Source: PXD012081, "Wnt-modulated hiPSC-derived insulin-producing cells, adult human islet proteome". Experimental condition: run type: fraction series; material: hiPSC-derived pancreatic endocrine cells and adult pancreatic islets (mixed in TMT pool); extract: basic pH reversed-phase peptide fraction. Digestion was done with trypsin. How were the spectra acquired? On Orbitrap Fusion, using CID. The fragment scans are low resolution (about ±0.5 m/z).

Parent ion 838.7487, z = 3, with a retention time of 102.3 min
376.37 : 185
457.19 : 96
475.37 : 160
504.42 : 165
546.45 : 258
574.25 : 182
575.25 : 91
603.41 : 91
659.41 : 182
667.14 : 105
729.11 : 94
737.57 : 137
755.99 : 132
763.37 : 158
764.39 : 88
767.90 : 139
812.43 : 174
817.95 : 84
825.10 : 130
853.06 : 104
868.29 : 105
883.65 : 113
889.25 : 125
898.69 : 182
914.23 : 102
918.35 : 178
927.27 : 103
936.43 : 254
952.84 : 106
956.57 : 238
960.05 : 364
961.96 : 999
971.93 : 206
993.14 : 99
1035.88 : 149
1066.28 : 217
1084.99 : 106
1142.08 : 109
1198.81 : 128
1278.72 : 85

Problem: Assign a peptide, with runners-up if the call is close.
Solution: {"C[Carbamidomethyl]MTTVSWDGDK[TMT6plex]LQC[Carbamidomethyl]VQK[TMT6plex]": "high, 90%"}

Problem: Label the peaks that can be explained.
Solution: y12²⁺ (961.96), b14²⁺ (956.57), y1 (376.37), y11²⁺ (918.35), b12²⁺ (812.43), y2 (504.42), y4 (763.37), y9²⁺ (767.90), b11²⁺ (755.99), y10²⁺ (825.10), y3 (603.41), y4 iso1 (764.39)

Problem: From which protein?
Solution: Retinol-binding protein 1 (RBP1, P09455), residues 83 to 99.